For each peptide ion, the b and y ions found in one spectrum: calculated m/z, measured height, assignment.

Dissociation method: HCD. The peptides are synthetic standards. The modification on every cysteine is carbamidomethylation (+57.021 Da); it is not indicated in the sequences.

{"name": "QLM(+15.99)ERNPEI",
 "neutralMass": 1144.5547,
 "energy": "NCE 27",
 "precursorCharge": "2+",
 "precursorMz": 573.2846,
 "peaks": [[132.102, 343, "y1"], [242.150, 211, "b2"], [358.197, 681, "y3"], [443.216, 176, "b7 2+"], [507.737, 806, "b8 2+"], [757.384, 341, "y6"], [788.372, 527, "b6"], [904.419, 999, "y7"]]}

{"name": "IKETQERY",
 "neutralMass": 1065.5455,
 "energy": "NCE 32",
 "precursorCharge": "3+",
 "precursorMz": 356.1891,
 "peaks": [[182.081, 999, "y1"], [338.182, 329, "y2"], [467.225, 666, "y3"], [595.283, 194, "y4"], [696.331, 646, "y5"], [825.374, 760, "y6"]]}

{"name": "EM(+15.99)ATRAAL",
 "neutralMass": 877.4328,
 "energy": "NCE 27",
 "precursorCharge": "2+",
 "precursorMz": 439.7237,
 "peaks": [[132.102, 191, "y1"], [203.139, 65, "y2"], [274.176, 6, "y3"], [277.085, 50, "b2"], [301.685, 6, "y6 2+"], [303.139, 6, "b5 2+"], [338.658, 15, "b6 2+"], [348.122, 8, "b3"], [374.176, 11, "b7 2+"], [375.202, 29, "y7 2+"], [430.277, 109, "y4"], [531.325, 261, "y5"], [602.362, 999, "y6"], [605.271, 9, "b5"], [676.308, 17, "b6"], [747.345, 34, "b7"], [749.397, 25, "y7"]]}

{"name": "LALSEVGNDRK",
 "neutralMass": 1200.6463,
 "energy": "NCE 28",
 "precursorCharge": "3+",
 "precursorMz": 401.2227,
 "peaks": [[147.113, 57, "y1"], [152.111, 18, "y2 2+"], [185.128, 465, "b2"], [295.156, 43, "y5 2+"], [303.214, 134, "y2"], [344.690, 193, "y6 2+"], [409.212, 113, "y7 2+"], [418.241, 44, "y3"], [452.728, 710, "y8 2+"], [509.270, 999, "y9 2+"], [532.284, 62, "y4"], [544.788, 741, "y10 2+"], [589.305, 554, "y5"], [688.374, 359, "y6"], [817.416, 175, "y7"], [904.448, 301, "y8"]]}

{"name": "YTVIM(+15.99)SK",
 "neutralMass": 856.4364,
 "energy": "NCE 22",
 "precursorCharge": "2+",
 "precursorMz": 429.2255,
 "peaks": [[147.113, 6, "y1"], [234.145, 25, "y2"], [265.118, 432, "b2"], [297.170, 36, "y5 2+"], [347.694, 27, "y6 2+"], [364.187, 16, "b3"], [381.180, 84, "y3"], [477.271, 7, "b4"], [494.264, 313, "y4"], [593.333, 999, "y5"], [694.380, 421, "y6"]]}

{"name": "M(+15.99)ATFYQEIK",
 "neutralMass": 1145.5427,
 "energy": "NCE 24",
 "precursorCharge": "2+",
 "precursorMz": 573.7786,
 "peaks": [[147.113, 183, "y1"], [219.080, 929, "b2"], [260.197, 172, "y2"], [320.127, 187, "b3"], [340.684, 13, "y5 2+"], [389.239, 102, "y3"], [414.219, 31, "y6 2+"], [464.742, 43, "y7 2+"], [467.196, 16, "b4"], [517.298, 157, "y4"], [630.259, 16, "b5"], [680.361, 440, "y5"], [758.318, 17, "b6"], [827.430, 638, "y6"], [887.360, 78, "b7"], [928.477, 999, "y7"], [999.515, 173, "y8"]]}

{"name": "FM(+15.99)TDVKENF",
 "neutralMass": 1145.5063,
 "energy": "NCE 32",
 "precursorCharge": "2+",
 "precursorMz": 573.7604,
 "peaks": [[166.086, 400, "y1"], [280.129, 115, "y2"], [295.111, 633, "b2"], [396.159, 82, "b3"], [409.172, 60, "y3"], [434.199, 32, "b7 2+"], [491.221, 239, "b8 2+"], [500.226, 84, "y8 2+"], [511.186, 165, "b4"], [537.267, 605, "y4"], [610.254, 100, "b5"], [636.335, 440, "y5"], [738.349, 23, "b6"], [751.362, 335, "y6"], [852.410, 999, "y7"], [867.392, 73, "b7"], [981.435, 93, "b8"], [999.445, 127, "y8"]]}